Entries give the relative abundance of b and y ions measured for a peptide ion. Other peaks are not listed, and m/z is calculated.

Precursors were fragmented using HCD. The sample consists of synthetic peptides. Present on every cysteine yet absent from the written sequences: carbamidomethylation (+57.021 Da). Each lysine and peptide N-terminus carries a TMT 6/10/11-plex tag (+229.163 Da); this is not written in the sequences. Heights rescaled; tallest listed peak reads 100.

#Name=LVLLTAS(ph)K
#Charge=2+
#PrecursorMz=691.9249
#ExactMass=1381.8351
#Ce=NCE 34
  343.254 = 100 b1
  442.323 = 93 b2
  555.407 = 78 b3
  376.276 = 72 y1
  668.491 = 62 b4
  769.539 = 26 b5
  840.576 = 8 b6
  715.359 = 5 y4
  828.443 = 3 y5
  941.527 = 3 y6

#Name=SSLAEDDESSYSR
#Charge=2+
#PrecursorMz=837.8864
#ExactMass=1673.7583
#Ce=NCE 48
  404.234 = 100 b2
  175.119 = 87 y1
  517.318 = 73 b3
  317.202 = 72 b1
  588.355 = 65 b4
  728.321 = 44 y6
  947.452 = 42 b7
  599.278 = 37 y5
  832.425 = 27 b6
  262.151 = 26 y2
  717.398 = 21 b5
  843.348 = 20 y7
  425.214 = 13 y3
  512.246 = 11 y4
  958.375 = 7 y8
  1076.495 = 6 b8

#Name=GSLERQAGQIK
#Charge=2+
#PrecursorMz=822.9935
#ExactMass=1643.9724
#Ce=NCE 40
  376.276 = 100 y1
  616.350 = 29 b4
  374.224 = 28 b2
  772.451 = 26 b5
  873.536 = 22 y6
  489.360 = 19 y2
  745.477 = 19 y5
  487.308 = 18 b3
  674.440 = 16 y4
  578.817 = 12 b9^2
  1156.627 = 12 b9
  1029.637 = 10 y7
  287.192 = 9 b1

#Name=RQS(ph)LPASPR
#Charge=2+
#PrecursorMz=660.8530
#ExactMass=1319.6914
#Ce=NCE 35
  527.294 = 100 y5
  640.378 = 73 y6
  175.119 = 71 y1
  272.172 = 69 y2
  386.271 = 46 b1
  359.204 = 16 y3
  514.330 = 14 b2
  430.241 = 8 y4

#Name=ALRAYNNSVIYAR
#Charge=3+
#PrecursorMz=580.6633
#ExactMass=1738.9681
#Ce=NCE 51
  175.119 = 100 y1
  301.207 = 52 b1
  414.291 = 32 b2
  516.793 = 32 b7^2
  560.309 = 24 b8^2
  522.303 = 23 y4
  409.219 = 21 y3
  459.772 = 18 b6^2
  246.156 = 17 y2
  285.700 = 13 b3^2
  621.372 = 11 y5
  708.404 = 7 y6
  936.490 = 6 y8
  402.750 = 4 b5^2
  1119.611 = 4 b8
  609.843 = 3 b9^2
  822.447 = 3 y7
  1032.579 = 3 b7
  1099.553 = 3 y9
  1170.590 = 3 y10
  321.218 = 2 b4^2
  570.393 = 2 b3

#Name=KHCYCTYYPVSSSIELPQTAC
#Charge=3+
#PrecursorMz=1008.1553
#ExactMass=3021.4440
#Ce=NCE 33
  817.897 = 100 b8^2
  576.245 = 64 y5
  736.365 = 49 b7^2
  1167.569 = 36 b15^2
  179.048 = 35 y1
  915.957 = 35 b10^2
  654.833 = 14 b6^2
  351.133 = 11 y3
  1046.505 = 10 b13^2
  250.086 = 9 y2
  866.423 = 9 b9^2
  1224.111 = 9 b16^2
  1634.786 = 9 b8
  959.473 = 7 b11^2
  587.428 = 6 b1
  689.329 = 6 y6
  1103.047 = 6 b14^2
  1471.723 = 6 b7
  1002.989 = 5 b12^2
  479.192 = 3 y4
  604.309 = 3 b5^2
  724.487 = 3 b2
  1308.659 = 3 b6
  524.294 = 2 b4^2
  884.518 = 2 b3
  442.762 = 1 b3^2

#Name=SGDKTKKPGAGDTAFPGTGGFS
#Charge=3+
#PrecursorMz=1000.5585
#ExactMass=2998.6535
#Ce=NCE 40
  489.251 = 100 b3
  622.283 = 70 y7
  1030.120 = 69 b12^2
  831.540 = 34 b7^2
  253.118 = 27 y2
  1080.643 = 25 b13^2
  1116.162 = 24 b14^2
  317.202 = 10 b1
  1189.696 = 9 b15^2
  944.095 = 8 b10^2
  652.911 = 7 b6^2
  846.509 = 6 b4
  908.577 = 6 b9^2
  1304.814 = 6 b6
  947.556 = 5 b5
  972.606 = 5 b11^2
  468.209 = 4 y5
  525.230 = 4 y6
  769.352 = 4 y8
  367.161 = 3 y4
  106.050 = 2 y1
  310.140 = 2 y3
  374.224 = 2 b2
  423.758 = 1 b4^2

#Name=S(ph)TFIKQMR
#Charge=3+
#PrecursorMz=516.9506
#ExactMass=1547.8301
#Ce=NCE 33
  175.119 = 100 y1
  576.842 = 93 y7^2
  622.346 = 64 b6^2
  452.784 = 56 y5^2
  558.317 = 54 b5^2
  526.318 = 50 y6^2
  687.866 = 47 b7^2
  397.169 = 44 b1
  396.242 = 41 y4^2
  645.285 = 26 b3
  306.159 = 13 y2
  434.218 = 10 y3
  758.369 = 10 b4

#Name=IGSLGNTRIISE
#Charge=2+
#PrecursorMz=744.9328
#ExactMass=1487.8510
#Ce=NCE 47
  487.308 = 100 b3
  657.413 = 79 b5
  771.456 = 74 b6
  343.254 = 49 b1
  600.392 = 49 b4
  400.276 = 39 b2
  235.092 = 26 y2
  872.504 = 23 b7
  1146.611 = 20 y11
  514.806 = 17 b8^2
  148.060 = 14 y1
  617.362 = 13 y5
  718.409 = 12 y6
  1002.558 = 6 y9
  832.452 = 5 y7
  1089.590 = 5 y10
  348.177 = 3 y3
  671.406 = 2 b11^2

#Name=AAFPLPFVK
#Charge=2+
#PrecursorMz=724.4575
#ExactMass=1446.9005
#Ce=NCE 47
  301.207 = 100 b1
  372.244 = 95 b2
  519.313 = 46 b3
  376.276 = 37 y1
  719.465 = 29 y4
  475.344 = 18 y2
  622.413 = 7 y3
  729.450 = 6 b5
  616.366 = 5 b4
  832.549 = 3 y5
  929.602 = 3 y6

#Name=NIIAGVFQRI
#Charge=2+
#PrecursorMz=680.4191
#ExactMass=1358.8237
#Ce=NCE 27
  614.872 = 100 b9^2
  457.297 = 73 b2
  570.381 = 55 b3
  797.508 = 49 b6
  344.213 = 48 b1
  790.457 = 48 y7
  903.541 = 44 y8
  641.418 = 38 b4
  719.420 = 32 y6
  1016.625 = 22 y9
  698.440 = 19 b5
  944.577 = 18 b7
  1072.635 = 9 b8
  288.203 = 8 y2
  563.330 = 8 y4
  416.262 = 5 y3
  662.398 = 5 y5

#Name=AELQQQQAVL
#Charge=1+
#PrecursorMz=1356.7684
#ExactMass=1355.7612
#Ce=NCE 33
  671.393 = 100 b4
  1126.605 = 93 b8
  799.451 = 92 b5
  1055.568 = 92 b7
  927.510 = 88 b6
  430.250 = 83 b2
  543.334 = 68 b3
  1225.674 = 52 b9
  301.207 = 19 b1
  1056.568 = 4 y9

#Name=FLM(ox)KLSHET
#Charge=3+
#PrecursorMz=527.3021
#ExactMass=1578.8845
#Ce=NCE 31
  597.870 = 100 b6^2
  554.354 = 63 b5^2
  497.812 = 36 b4^2
  666.399 = 29 b7^2
  386.167 = 15 y3
  490.323 = 9 b2
  473.199 = 7 y4
  120.066 = 5 y1
  249.108 = 5 y2
  377.239 = 5 b1
  586.283 = 2 y5
  602.334 = 1 y8^2
  637.358 = 1 b3